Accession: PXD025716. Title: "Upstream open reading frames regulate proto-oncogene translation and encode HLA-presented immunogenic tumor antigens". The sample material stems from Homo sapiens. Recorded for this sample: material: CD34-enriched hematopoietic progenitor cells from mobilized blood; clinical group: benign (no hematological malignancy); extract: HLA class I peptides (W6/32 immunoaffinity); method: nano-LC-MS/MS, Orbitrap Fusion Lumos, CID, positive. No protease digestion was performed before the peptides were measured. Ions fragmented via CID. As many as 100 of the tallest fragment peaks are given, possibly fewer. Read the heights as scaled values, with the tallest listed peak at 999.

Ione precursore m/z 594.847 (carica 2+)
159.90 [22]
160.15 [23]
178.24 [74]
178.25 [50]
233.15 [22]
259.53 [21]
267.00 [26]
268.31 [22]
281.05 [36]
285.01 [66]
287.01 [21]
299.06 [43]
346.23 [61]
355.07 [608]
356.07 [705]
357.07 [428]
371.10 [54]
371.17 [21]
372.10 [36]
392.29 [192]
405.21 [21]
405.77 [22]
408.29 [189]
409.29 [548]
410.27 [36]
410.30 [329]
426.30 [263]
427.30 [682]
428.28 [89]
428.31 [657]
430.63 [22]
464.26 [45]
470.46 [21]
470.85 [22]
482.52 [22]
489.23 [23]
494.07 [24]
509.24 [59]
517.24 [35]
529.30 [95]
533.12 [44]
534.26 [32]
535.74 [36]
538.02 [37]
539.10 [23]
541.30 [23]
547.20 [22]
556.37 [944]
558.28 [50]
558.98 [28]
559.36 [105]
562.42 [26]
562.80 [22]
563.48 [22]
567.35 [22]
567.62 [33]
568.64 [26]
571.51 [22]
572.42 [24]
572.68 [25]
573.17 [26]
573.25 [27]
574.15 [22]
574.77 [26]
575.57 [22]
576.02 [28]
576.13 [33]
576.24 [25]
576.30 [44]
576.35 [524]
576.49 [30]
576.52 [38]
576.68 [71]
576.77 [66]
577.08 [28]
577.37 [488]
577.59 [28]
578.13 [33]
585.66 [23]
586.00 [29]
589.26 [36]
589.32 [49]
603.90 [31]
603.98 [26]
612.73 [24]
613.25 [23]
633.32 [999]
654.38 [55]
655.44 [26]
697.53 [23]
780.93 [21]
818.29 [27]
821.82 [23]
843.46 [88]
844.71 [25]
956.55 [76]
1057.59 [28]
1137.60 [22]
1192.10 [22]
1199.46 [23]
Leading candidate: YLQEVPILTL (confidence 99%)
Chemical formula: C57H93N11O16
Backbone bonds with an ion: 6 of 9
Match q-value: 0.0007
Source protein: Deoxycytidine kinase (DCK, P27707)
Location: 227-236
Precursor neutral mass: 1187.679 Da
Peak annotations: y(2) at 233.15 | y(3) at 346.23 | b(3) at 405.21 | b(4) at 534.26 | y(5) at 556.37 | b(5) at 633.32 | y(6) at 655.44 | b(7) at 843.46 | b(8) at 956.55 | b(9) at 1057.59